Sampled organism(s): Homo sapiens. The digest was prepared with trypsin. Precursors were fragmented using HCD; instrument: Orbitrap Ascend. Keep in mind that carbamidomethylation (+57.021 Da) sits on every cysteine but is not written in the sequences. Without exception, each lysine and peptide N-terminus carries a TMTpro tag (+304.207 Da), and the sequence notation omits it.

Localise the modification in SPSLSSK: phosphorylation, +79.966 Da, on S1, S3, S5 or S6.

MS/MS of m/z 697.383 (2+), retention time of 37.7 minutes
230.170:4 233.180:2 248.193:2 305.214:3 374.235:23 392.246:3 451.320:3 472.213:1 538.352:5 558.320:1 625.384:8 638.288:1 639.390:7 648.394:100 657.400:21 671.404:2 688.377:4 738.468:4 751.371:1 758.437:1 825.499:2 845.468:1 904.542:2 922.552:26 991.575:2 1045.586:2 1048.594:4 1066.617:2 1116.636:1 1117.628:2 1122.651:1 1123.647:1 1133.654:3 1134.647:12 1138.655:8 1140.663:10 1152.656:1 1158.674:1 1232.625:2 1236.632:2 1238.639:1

So it is S1: S[+79.9663]PSLSSK. The fragment evidence, b1 at 472.213, y5 at 825.499 and y6 at 922.552, agrees with S1 but not with S3. y3 at 625.384, y4 at 738.468 and y6 at 922.552 can be matched with the modification on S1, but not with it on S5. Fits S1, not S6: y2 at 538.352, y3 at 625.384 and y6 at 922.552.

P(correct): 0.99
Explained peaks:
- tag ion, 305.214
- y1, 451.320
- b1, 472.213
- y2, 538.352
- b3-H3PO4, 558.320
- y3, 625.384
- b3-H2O, 638.288
- parent-H3PO4 2+, 648.394
- b4-H3PO4, 671.404
- parent-H2O 2+, 688.377
- y4, 738.468
- b4-H2O, 751.371
- b5-H3PO4, 758.437
- y5, 825.499
- b6-H3PO4, 845.468
- y6-H2O, 904.542
- y6, 922.552